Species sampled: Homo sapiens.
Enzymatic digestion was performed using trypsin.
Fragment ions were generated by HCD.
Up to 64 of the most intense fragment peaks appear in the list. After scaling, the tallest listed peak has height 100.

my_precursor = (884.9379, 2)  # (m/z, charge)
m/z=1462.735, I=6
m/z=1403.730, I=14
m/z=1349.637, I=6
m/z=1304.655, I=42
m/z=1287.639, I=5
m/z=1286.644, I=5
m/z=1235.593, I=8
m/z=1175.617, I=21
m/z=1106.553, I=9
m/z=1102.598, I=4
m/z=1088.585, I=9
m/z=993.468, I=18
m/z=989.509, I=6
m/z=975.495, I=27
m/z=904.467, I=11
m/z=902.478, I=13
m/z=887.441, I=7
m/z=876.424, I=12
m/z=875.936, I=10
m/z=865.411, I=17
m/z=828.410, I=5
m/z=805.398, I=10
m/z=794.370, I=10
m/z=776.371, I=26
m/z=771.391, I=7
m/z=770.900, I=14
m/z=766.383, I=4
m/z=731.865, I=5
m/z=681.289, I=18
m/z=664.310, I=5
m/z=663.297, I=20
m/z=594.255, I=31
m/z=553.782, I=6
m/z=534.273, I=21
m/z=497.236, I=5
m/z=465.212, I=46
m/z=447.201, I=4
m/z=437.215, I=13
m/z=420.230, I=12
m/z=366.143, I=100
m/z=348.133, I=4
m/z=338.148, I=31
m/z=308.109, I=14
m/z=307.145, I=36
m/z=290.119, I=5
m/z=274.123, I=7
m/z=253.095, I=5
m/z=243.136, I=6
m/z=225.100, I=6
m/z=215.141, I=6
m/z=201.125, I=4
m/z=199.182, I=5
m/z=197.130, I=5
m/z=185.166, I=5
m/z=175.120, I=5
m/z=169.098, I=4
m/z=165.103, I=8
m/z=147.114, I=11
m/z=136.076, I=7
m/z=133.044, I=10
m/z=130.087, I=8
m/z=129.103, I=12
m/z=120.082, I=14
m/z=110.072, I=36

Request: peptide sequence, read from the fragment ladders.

The precursor is at m/z 884.9379, its charge is 2+, and its neutral mass is 1767.861 Da.

The y-ion series, read from the C-terminus, with a start of 19.018 (water plus a proton):
y1 147.114: +128.096 = K
y2 307.145: +160.031 = C(+57.02)
y3 420.230: +113.085 = L/I
y4 534.273: +114.043 = N
y? 904.467: +370.194 = a gap, not read here
y? 975.495: +71.028 = A
y? 1088.585: +113.090 = L/I
y? 1175.617: +87.032 = S
Last y ion to whole peptide (MH+): 593.25 = a gap, not read here

In the b series, reading runs from the N-terminus and begins at a proton (1.007):
b? 594.255: +593.248 = a gap, not read here
b? 681.289: +87.034 = S
b? 794.370: +113.081 = L/I
b? 865.411: +71.041 = A
b? 993.468: +128.057 = Q
b? 1106.553: +113.085 = L/I
b? 1235.593: +129.040 = E
b? 1349.637: +114.044 = N
b? 1462.735: +113.098 = L/I
What is left from the last b ion to MH+ less water: 288.12 = a gap that could be C(+57.02) + K

Result: <593.248>SLAQLENLC[Carbamidomethyl]K, incomplete where a mass is shown. Any L could be I.

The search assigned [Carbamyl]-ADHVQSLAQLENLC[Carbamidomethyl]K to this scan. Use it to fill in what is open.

593.248 Da is [Carbamyl]-ADHVQ, whose residues add up to 593.256.
Peptide mass: 1767.857 Da (calculated).

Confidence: 0.90
Assignments: [(110.07, "imm(H)"), (129.10, "y1-H2O"), (130.09, "y1-NH3"), (133.04, "imm(C(cam))"), (147.11, "y1"), (201.13, "int(SL)"), (225.10, "int(DH-CO)"), (243.14, "int(LE)"), (253.10, "int(DH)"), (274.12, "int(LC[Carbamidomethyl])"), (290.12, "y2-NH3"), (307.15, "y2"), (420.23, "y3"), (497.24, "b9(2+)"), (534.27, "y4"), (553.78, "b10(2+)"), (594.26, "b5"), (663.30, "b6-H2O"), (681.29, "b6"), (731.87, "b13(2+)"), (766.38, "a7"), (776.37, "b7-H2O"), (794.37, "b7"), (865.41, "b8"), (875.94, "prec-H2O(2+)"), (876.42, "prec-NH3(2+)"), (887.44, "y7-NH3"), (904.47, "y7"), (975.50, "y8"), (993.47, "b9"), (1088.59, "y9"), (1106.55, "b10"), (1175.62, "y10"), (1235.59, "b11"), (1286.64, "y11-NH3"), (1287.64, "y11-NH3 13C"), (1349.64, "b12"), (1462.74, "b13")]